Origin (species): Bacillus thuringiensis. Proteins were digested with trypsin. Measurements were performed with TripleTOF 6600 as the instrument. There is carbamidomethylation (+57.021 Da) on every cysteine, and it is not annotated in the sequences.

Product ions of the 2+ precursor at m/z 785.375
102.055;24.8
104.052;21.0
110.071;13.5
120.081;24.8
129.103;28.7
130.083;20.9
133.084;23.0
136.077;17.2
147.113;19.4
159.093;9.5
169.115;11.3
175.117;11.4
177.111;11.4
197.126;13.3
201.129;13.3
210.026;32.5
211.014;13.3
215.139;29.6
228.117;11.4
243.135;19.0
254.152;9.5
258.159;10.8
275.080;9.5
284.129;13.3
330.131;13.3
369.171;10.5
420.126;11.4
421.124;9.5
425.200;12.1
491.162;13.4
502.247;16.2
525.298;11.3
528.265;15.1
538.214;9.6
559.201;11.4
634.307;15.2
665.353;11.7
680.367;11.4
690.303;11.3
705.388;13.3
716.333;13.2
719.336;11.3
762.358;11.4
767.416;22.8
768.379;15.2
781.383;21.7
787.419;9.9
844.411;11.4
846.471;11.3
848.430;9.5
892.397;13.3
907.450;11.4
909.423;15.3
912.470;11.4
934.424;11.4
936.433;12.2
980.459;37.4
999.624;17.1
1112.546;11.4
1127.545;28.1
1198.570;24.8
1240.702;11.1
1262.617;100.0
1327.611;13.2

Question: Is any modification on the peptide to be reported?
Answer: No, there is none to report.

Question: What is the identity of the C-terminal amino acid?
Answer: Lysine (K)

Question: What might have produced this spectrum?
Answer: ELEAFAQFGSDLDK, 0.99

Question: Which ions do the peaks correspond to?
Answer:
ion	m/z
y1 +K	147.11
y6	634.31
y7 +F	781.38
y8 +Q	909.42
y9 +A	980.46
y10 +F	1127.55
y11 +A	1198.57
y12 +E	1327.61
b2 +EL	243.14
b8	936.43
y1-H2O	129.10
y8-NH3	892.40
b4-H2O	425.20
a1	102.06
a2	215.14
immonium F	120.08

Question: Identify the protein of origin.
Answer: ATP synthase subunit alpha (atpA, Q6HAX7), residues 391 to 404.